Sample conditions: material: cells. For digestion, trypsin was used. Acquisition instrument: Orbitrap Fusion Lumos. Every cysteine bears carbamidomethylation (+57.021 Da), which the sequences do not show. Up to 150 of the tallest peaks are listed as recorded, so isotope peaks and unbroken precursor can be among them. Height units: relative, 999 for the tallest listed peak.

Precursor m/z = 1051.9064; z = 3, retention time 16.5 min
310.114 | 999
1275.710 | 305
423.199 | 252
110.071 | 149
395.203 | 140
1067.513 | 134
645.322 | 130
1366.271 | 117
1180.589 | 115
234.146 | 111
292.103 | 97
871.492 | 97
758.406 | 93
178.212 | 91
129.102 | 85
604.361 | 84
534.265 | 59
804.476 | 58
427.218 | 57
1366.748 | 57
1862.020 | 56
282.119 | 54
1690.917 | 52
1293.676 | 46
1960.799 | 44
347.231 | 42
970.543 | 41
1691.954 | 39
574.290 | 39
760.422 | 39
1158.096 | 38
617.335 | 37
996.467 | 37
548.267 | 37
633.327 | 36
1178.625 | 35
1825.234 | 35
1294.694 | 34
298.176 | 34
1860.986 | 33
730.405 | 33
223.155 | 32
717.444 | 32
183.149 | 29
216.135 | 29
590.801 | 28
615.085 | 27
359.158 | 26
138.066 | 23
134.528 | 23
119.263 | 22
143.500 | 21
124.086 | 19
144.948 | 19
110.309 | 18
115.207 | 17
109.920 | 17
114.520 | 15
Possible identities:
* DGHLPISEFALLVAGETKPSSSLSIGSIISK	90%
Modifications: none | Formula: C141H233N35O46 | Monoisotopic mass: 3152.6969 Da | Precursor mass error: +0.2 ppm | Matched intensity: 75% | Bonds covered: 14 of 30 | Precursor neutral mass: 3152.697 Da
Marked peaks:
y2 234.146
y3 347.231
y6 604.361
y7 717.444
y8 804.476
y13 1275.710
y17 1690.917
y27^2+ 1366.271
b3 310.114
b4 423.199
b6 633.327
b9 996.467
b10 1067.513
b10^2+ 534.265
b11 1180.589
b11^2+ 590.801
b12 1293.676
y1-H2O 129.102
y2-H2O 216.135
b3-H2O 292.103
b18-H2O 1860.986
a3 282.119
a4 395.203
int PIS 298.176
int AGET 359.158
int PISE 427.218
int PISEFA 645.322
imm(H) 110.071